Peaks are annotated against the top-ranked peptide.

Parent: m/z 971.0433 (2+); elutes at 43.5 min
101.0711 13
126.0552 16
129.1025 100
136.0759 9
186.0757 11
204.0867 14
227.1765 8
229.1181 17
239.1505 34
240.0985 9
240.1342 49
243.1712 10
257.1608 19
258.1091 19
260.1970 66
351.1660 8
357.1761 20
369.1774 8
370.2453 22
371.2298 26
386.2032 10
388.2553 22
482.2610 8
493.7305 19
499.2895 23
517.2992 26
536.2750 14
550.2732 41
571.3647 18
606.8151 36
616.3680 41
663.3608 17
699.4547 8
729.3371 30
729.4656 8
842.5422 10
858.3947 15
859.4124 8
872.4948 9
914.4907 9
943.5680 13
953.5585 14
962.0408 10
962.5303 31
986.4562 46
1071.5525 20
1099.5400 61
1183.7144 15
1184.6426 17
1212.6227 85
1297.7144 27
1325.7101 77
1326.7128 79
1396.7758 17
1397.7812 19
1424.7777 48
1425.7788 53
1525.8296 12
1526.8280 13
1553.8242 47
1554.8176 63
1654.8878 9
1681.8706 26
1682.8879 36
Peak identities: 260.1970 [y2] | 388.2553 [y3] | 517.2992 [y4] | 616.3680 [y5] | 842.5422 [y7] | 858.3947 [b8] | 986.4562 [b9] | 493.7305 [b9^2] | 1099.5400 [b10] | 550.2732 [b10^2] | 1212.6227 [b11] | 606.8151 [b11^2] | 1325.7101 [b12] | 663.3608 [b12^2] | 1424.7777 [b13] | 1553.8242 [b14] | 1681.8706 [b15] | 243.1712 [y2-17] | 370.2453 [y3-18] | 371.2298 [y3-17] | 499.2895 [y4-18] | 129.1025 [a2] | 1071.5525 [a10] | 1297.7144 [a12] | 1396.7758 [a13] | 1525.8296 [a14] | 962.0408 [p-18^2] | 962.5303 [p-17^2] | 227.1765 [int. IL] | 229.1181 [int. VE] | 240.0985 [int. EQ-18] | 257.1608 [int. QK] | 258.1091 [int. EQ] | 357.1761 [int. VEQ] | 386.2032 [int. EQK] | 101.0711 [Q immonium] | 1326.7128 [b12 M+1] | 1397.7812 [a13 M+1] | 1425.7788 [b13 M+1] | 1526.8280 [a14 M+1] | 1554.8176 [b14 M+1] | 1682.8879 [b15 M+1]
Sequence: GVSDRVDEQILIVEQKL (90%)
PTMs: none | Chemical formula: C84H145N23O29 | Theoretical neutral mass: 1940.0579 Da | Matched intensity: 81% | Bonds covered: 8 of 16 | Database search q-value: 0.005 | Protein: LOW QUALITY PROTEIN: uncharacterized protein LOC103513589 (LOC103513589, A0A1S3DA04) | Residues: 384-400

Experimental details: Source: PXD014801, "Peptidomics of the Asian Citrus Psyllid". Sample organism: Diaphorina citri. A protease was not used on the sample before the peptides were measured. Instrument for these spectra: Orbitrap Fusion Lumos.